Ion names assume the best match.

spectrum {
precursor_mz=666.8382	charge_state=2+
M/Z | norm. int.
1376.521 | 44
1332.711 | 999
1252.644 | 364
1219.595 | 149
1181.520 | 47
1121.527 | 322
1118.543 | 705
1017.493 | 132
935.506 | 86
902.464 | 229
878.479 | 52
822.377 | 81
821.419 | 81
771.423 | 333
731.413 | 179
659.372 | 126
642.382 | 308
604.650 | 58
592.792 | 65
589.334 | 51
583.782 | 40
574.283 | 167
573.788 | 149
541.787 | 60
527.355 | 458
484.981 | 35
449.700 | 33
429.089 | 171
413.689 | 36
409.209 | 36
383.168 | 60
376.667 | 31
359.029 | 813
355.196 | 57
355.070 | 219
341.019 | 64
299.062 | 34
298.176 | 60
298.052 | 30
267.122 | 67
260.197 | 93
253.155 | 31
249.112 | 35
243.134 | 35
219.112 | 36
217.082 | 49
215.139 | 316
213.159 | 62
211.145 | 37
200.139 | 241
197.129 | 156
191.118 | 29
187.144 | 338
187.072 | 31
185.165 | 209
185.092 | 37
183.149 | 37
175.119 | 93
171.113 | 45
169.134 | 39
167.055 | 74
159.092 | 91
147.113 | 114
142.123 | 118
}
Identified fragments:
ion	m/z
y1+	147.113
y2+	260.197
y5+	527.355
y6+	642.382
y7+	771.423
y8+	902.464
y9+	1017.493
y10+	1118.543
y11+	1219.595
b2+	215.139
b2-H2O+	197.129
b3-H2O+	298.176
a2+	187.144
Possible peptides: {"ITTDMEDGPIIK": 0.99}
Mods: none
Formula: C57H97N13O21S
Matched intensity: 36%
Species: Mus musculus
Specificity: one end was not made by the enzyme
Residues whose order the peaks leave open: G8-I10

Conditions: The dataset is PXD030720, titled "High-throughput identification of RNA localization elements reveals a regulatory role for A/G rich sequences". Sample source (organism): Mus musculus. The sample: material: RNA pull-down eluate from differentiated neuronal cell lysate; extract: desthiobiotinylated RNA affinity purification. Cleavage enzyme: trypsin. Instrument: Q Exactive HF. Peaks come from MaxQuant's processed lists, in which most multiply charged fragments are given as 1+.